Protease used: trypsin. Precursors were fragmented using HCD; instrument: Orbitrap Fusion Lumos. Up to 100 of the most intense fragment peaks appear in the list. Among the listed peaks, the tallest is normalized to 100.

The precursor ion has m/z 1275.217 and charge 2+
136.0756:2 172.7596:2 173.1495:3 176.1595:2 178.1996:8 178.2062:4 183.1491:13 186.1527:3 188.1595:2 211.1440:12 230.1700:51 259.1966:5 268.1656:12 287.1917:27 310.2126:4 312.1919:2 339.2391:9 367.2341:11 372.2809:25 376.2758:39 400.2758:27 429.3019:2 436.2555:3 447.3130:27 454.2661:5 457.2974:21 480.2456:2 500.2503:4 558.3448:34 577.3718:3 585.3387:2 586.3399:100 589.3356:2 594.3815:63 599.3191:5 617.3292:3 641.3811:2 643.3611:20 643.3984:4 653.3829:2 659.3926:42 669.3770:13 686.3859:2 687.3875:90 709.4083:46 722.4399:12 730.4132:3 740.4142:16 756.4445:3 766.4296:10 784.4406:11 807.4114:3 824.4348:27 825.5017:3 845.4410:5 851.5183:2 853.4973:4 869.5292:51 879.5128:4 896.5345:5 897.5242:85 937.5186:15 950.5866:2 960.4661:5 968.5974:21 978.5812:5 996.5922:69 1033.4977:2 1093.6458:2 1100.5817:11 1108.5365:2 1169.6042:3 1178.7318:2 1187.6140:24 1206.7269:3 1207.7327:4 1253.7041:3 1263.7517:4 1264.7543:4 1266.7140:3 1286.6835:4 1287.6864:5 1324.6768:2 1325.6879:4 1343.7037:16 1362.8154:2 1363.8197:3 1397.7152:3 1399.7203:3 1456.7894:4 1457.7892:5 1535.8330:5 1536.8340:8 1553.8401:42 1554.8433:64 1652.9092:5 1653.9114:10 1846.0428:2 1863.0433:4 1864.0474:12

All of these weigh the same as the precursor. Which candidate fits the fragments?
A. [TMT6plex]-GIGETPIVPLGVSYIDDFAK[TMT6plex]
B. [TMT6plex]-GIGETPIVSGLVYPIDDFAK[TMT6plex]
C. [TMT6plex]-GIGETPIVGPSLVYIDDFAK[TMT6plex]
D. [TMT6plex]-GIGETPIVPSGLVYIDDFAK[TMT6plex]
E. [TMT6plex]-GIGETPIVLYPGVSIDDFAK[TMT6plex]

Candidate A: [TMT6plex]-GIGETPIVPLGVSYIDDFAK[TMT6plex].

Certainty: 99%
Fragment ions:
  136.0756 Y immonium
  183.1491 int. PI-CO
  211.1440 int. PI
  230.1700 whole tag
  259.1966 a1
  268.1656 int. PLG
  287.1917 b1
  310.2126 int. PIV
  312.1919 int. TPI
  367.2341 int. VPLG
  372.2809 a2
  376.2758 y1
  400.2758 b2
  429.3019 a3
  447.3130 y2
  454.2661 int. PLGVS
  457.2974 b3
  558.3448 a4
  577.3718 int. PIVPLG
  586.3399 b4
  594.3815 y3
  617.3292 int. PLGVSY
  659.3926 a5
  669.3770 b5-H2O
  687.3875 b5
  709.4083 y4
  756.4445 a6
  766.4296 b6-H2O
  784.4406 b6
  807.4114 y5-NH3
  824.4348 y5
  869.5292 a7
  879.5128 b7-H2O
  897.5242 b7
  937.5186 y6
  968.5974 a8
  978.5812 b8-H2O
  996.5922 b8
  1093.6458 b9
  1100.5817 y7
  1169.6042 y8-H2O
  1178.7318 a10
  1187.6140 y8
  1206.7269 b10
  1207.7327 b10 isotope
  1263.7517 b11
  1264.7543 b11 isotope
  1266.7140 precursor-NH3^2+
  1286.6835 y9
  1287.6864 y9 isotope
  1325.6879 y10-H2O
  1343.7037 y10
  1362.8154 b12
  1363.8197 b12 isotope
  1456.7894 y11
  1457.7892 y11 isotope
  1535.8330 y12-H2O
  1536.8340 y12-H2O isotope
  1553.8401 y12
  1554.8433 y12 isotope
  1652.9092 y13
  1653.9114 y13 isotope
  1863.0433 y15